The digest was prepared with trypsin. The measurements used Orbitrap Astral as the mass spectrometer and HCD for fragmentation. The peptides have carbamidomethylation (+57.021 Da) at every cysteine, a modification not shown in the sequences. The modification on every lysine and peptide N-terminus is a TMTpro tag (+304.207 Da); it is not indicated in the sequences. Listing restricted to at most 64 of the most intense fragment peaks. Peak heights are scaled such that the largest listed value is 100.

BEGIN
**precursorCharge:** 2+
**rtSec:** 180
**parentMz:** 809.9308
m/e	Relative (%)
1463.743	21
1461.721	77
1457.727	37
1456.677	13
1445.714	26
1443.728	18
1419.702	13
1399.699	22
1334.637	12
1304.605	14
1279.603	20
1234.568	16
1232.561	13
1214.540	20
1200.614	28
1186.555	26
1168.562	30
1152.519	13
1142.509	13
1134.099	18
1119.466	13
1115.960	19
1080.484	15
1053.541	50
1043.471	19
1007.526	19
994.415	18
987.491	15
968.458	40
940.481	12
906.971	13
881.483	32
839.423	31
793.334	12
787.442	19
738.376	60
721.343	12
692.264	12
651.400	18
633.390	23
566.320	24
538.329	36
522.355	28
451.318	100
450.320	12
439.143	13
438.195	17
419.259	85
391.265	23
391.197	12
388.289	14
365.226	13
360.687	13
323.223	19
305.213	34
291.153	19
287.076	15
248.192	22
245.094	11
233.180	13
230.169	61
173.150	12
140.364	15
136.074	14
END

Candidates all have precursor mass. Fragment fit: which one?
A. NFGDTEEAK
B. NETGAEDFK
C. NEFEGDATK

NFGDTEEAK, choice A. Matched ions (b and y): 12 for A, 4 for B and 4 for C.

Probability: 99%
Fragment ions: {"y(1)+": 451.318, "y(2)+": 522.355, "y(3)+": 651.400, "y(5)+": 881.483, "y(7)+": 1053.541, "y(8)+": 1200.614, "b(1)+": 419.259, "b(2)+": 566.320, "b(4)+": 738.376, "b(5)+": 839.423, "b(6)+": 968.458, "b(8)+": 1168.562, "y(3)-H2O+": 633.390, "b(4)-NH3+": 721.343, "b(7)-NH3+": 1080.484, "a(1)+": 391.265, "a(2)+": 538.329, "whole tag": 305.213}